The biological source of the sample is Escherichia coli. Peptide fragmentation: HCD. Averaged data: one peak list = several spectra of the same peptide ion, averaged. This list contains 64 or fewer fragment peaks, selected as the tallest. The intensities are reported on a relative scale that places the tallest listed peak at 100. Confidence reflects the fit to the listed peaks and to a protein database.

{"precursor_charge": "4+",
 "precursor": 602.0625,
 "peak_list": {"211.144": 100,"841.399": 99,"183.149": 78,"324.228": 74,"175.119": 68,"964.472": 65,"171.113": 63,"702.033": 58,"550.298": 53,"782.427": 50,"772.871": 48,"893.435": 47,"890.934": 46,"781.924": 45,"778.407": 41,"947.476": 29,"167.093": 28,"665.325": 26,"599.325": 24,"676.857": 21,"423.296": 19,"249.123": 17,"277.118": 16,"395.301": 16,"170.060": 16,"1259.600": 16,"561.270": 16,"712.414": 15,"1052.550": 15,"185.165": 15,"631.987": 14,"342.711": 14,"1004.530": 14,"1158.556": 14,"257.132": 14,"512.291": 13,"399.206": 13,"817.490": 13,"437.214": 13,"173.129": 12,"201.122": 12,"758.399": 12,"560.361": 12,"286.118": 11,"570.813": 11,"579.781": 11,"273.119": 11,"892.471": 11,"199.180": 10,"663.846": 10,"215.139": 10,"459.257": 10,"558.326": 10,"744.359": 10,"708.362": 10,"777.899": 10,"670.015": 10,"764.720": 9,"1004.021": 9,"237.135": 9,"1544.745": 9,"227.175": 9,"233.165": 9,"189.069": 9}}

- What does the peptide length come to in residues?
  The peptide has 21 residues.

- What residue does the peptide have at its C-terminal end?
  The residue is arginine (R).

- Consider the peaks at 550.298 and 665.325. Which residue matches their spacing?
  Observed difference: 115.027. Matching residue: aspartate (D). Residue mass: 115.027.

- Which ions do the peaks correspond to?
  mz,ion
175.119,y1 +R
437.214,y3 +FD
550.298,y4 +I
665.325,y5 +D
778.407,y6 +I
893.435,y7 +D
964.472,y8 +A
1158.556,y9 +H[Carbamidomethyl]
579.781,y9^2
1259.600,y10 +T
744.359,y12^2 +EV
1544.745,y13 +G
772.871,y13^2
841.399,y14^2 +H
561.270,y14^3
890.934,y15^2 +V
947.476,y16^2 +L
631.987,y16^3
1004.021,y17^2 +L
1052.550,y18^2 +P
702.033,y18^3
764.720,y20^3 +GM
171.113,b2 +IG
399.206,b4 +MP
512.291,b5 +L
273.119,y2-NH3
173.129,internal VT-CO
183.149,internal PL-CO
189.069,internal GM
199.180,internal LL-CO
201.122,internal VT
211.144,internal PL
227.175,internal LL
237.135,internal VH
286.118,internal GMP
324.228,internal PLL
423.296,internal PLLV
560.361,internal PLLVH
1004.530,y17^2+i

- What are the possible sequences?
  IGMPLLVHGEVTH[Carbamidomethyl]ADIDIFDR (prob. 99%)

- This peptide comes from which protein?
  Dihydroorotase (pyrC, P05020), residues 133 to 153.

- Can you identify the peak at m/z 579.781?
  The annotation at m/z 579.781 is y9^2, which stands for the last 9 residues (HADIDIFDR), charge 2+.

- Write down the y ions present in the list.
  y1, y3, y4, y5, y6, y7, y8, y9, y10, y12, y13, y14, y15, y16, y17, y18 and y20.

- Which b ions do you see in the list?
  b2, b4 and b5.